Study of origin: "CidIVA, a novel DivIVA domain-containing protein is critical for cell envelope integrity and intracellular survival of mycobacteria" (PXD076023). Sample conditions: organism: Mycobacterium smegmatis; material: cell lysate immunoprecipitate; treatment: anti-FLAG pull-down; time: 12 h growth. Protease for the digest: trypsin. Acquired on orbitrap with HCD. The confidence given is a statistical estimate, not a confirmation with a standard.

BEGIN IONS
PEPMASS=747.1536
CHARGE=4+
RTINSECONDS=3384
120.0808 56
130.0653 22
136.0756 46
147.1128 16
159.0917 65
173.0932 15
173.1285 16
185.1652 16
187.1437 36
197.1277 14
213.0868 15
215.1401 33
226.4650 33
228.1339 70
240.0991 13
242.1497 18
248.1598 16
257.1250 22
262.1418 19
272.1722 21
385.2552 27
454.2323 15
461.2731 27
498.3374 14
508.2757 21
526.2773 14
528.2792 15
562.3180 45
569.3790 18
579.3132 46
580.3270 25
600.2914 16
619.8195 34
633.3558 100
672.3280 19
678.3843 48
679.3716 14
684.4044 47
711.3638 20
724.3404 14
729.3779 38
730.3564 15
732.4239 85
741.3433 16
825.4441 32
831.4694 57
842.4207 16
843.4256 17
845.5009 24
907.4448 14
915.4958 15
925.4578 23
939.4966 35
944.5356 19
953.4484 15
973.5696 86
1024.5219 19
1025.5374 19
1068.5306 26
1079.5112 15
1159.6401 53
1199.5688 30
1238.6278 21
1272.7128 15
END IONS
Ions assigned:
* 147.1128 = y1
* 159.0917 = imm(W)
* 228.1339 = b2
* 242.1497 = internal GAL
* 248.1598 = y2
* 461.2731 = y5
* 562.3180 = y6
* 580.3270 = y12 2+
* 633.3558 = y7
* 732.4239 = y8
* 845.5009 = y9
* 973.5696 = y11
* 1159.6401 = y12
Peptide call: LNLGSIANTTELTEQQLWGALVATAAATK (confidence 90%)
Precursor mass error: +1.1 ppm
Backbone bonds with an ion: 10 of 28
Neutral mass: 2984.585 Da
Order taken from the database: L1-N2, L3-L17, G19-A20